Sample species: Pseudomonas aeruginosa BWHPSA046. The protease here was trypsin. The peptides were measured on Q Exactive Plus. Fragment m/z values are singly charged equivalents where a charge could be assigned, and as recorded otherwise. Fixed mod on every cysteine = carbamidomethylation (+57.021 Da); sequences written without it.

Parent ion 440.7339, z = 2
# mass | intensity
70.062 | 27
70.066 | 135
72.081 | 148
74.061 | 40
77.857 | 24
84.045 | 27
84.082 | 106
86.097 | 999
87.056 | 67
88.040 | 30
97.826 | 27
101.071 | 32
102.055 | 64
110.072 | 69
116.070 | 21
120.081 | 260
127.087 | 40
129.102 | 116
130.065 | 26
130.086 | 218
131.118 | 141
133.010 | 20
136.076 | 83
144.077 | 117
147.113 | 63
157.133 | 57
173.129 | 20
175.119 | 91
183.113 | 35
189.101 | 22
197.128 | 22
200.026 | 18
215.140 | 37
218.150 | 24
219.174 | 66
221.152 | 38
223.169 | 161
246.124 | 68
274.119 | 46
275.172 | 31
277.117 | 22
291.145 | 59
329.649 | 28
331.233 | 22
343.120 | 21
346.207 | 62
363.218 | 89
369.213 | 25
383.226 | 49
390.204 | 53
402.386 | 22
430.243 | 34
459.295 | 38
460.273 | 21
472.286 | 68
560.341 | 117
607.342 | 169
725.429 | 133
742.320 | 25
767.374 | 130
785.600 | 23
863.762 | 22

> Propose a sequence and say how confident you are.
LCFELAK (confident)

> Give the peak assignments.
84.05	Imm-E-H2O
84.08	Imm-K-NH3
86.10	Imm-L/I
102.06	Imm-E
120.08	Imm-F
129.10	y1-H2O
130.09	y1-NH3
147.11	y1
218.15	y2
246.12	a2
274.12	b2
277.12	FE internal
331.23	y3
390.20	FEL internal
460.27	y4
607.34	y5
767.37	y6

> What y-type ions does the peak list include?
y1, y2, y3, y4, y5 and y6.

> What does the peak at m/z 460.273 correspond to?
The signal at m/z 460.273 corresponds to y4, namely the last 4 residues (ELAK), charge 1+.